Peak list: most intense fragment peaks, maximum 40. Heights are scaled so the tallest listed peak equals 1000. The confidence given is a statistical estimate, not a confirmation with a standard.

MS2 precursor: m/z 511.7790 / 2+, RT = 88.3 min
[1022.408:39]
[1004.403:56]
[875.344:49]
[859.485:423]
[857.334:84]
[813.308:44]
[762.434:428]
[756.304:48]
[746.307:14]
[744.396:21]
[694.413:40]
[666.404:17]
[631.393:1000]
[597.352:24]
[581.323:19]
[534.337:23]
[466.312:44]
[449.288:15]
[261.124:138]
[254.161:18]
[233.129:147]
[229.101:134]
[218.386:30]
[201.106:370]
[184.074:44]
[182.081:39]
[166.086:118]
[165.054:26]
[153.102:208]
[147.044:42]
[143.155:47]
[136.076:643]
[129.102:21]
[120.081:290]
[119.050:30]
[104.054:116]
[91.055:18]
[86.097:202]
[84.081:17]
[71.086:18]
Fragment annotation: 631.393 = y5+ | 136.076 = immonium Y | 762.434 = y6+ | 859.485 = y7+ | 201.106 = int(PM-CO) | 120.081 = immonium F | 86.097 = immonium L/I | 233.129 = a2+ | 261.124 = b2+ | 229.101 = int(PM) | 166.086 = y1+ | 104.054 = immonium M | 466.312 = int(PRVI) | 694.413 = int(PMPRVI) | 534.337 = y4+ | 744.396 = b6+ | 581.323 = int(PMPRV) | 254.161 = int(PR)
Interpretation: YPMPRVIF, probability 0.99
Modifications: none
Chemical formula: C50H75N11O10S
Theoretical neutral mass: 1021.5419 Da
Precursor error: +1.5 ppm
Bond coverage: 6 of 7
Source protein: Nuclear cap-binding protein subunit 1 (NCBP1, Q09161)
Observed mass: 1021.543 Da
Residues the ladder does not order: R5-V6

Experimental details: Material from Homo sapiens was analysed. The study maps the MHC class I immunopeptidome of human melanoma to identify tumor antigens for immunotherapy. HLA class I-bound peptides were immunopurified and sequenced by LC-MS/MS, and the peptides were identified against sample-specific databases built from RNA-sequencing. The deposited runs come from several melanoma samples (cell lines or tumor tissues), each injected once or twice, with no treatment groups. Recorded for this sample: extract: MHC class I immunoprecipitated peptides. No protease digestion was performed before the peptides were measured. MS instrument: orbitrap.